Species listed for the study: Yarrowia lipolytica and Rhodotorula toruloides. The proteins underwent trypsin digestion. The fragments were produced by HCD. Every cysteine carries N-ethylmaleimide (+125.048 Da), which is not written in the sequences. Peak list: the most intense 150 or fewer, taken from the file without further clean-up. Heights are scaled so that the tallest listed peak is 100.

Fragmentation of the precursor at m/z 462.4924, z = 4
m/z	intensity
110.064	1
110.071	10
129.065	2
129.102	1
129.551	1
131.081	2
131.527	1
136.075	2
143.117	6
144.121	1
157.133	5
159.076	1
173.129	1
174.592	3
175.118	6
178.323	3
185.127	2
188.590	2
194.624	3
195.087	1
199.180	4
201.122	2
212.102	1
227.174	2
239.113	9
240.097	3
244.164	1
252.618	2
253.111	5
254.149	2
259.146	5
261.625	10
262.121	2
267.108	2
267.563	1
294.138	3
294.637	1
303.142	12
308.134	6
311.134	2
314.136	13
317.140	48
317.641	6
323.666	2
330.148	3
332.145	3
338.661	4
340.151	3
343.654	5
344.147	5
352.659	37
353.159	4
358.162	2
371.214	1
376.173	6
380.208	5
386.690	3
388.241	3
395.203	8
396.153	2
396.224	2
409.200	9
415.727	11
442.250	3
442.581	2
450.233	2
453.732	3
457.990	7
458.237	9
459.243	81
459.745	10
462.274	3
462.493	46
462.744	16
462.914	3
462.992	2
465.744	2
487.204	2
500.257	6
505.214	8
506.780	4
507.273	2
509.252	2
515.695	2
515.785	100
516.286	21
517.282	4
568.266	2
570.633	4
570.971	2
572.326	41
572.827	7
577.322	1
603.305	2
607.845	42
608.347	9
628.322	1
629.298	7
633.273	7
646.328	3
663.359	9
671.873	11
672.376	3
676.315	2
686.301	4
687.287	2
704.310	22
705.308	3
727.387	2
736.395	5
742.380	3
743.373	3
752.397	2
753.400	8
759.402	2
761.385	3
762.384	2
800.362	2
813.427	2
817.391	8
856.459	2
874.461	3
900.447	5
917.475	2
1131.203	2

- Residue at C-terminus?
  R, arginine.

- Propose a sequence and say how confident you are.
  HTHEQAIISAIEEGRR
Est. probability: 99%

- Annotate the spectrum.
  175.118 → y1
388.241 → y3
194.624 → y3++
517.282 → y4
259.146 → y4++
646.328 → y5
323.666 → y5++
380.208 → y6++
415.727 → y7++
917.475 → y8
459.243 → y8++
515.785 → y9++
572.326 → y10++
607.845 → y11++
671.873 → y12++
736.395 → y13++
570.633 → y15+++
239.113 → b2
376.173 → b3
188.590 → b3++
505.214 → b4
253.111 → b4++
633.273 → b5
317.140 → b5++
704.310 → b6
352.659 → b6++
817.391 → b7
409.200 → b7++
465.744 → b8++
371.214 → y3-NH3
500.257 → y4-NH3
629.298 → y5-NH3
742.380 → y6-NH3
813.427 → y7-NH3
900.447 → y8-NH3
450.233 → y8-H2O++
506.780 → y9-H2O++
507.273 → y9-NH3++
663.359 → y12-NH3++
727.387 → y13-H2O++
358.162 → b3-H2O
487.204 → b4-H2O
308.134 → b5-H2O++
686.301 → b6-H2O
687.287 → b6-NH3
343.654 → b6-H2O++
344.147 → b6-NH3++
800.362 → b7-NH3
676.315 → a6
457.990 → parent-H2O++++
458.237 → parent-NH3++++
462.493 → parent++++
131.081 → internal SA-CO
157.133 → internal AI-CO
159.076 → internal SA
173.129 → internal IS-CO
185.127 → internal AI
199.180 → internal II-CO
201.122 → internal IS
227.174 → internal II
267.108 → internal HE
110.071 → immonium H
317.641 → b5++ 13C
353.159 → b6++ 13C
459.745 → y8++ 13C
462.744 → parent++++ 13C
462.992 → parent++++ 13C2
516.286 → y9++ 13C
570.971 → y15+++ 13C
572.827 → y10++ 13C
608.347 → y11++ 13C
672.376 → y12++ 13C
705.308 → b6 13C

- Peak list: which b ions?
  b2, b3, b4, b5, b6, b7 and b8.

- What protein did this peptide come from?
  BY PROTMAP: gi|342321228|gb|EGU13163.1| Nucleoporin-interacting protein NIC96 [Rhodotorula glutinis ATCC 204091] (FGENESH: predicted gene_7.4, A0A0K3CFL4, Rhodotorula toruloides), residues 955 to 970; the same sequence is also encoded elsewhere (other genes: 3).

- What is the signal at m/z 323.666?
  You are looking at y5++ at m/z 323.666, which corresponds to the last 5 residues (EEGRR), charge 2+.

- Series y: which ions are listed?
  y1, y3, y4, y5, y6, y7, y8, y9, y10, y11, y12, y13 and y15.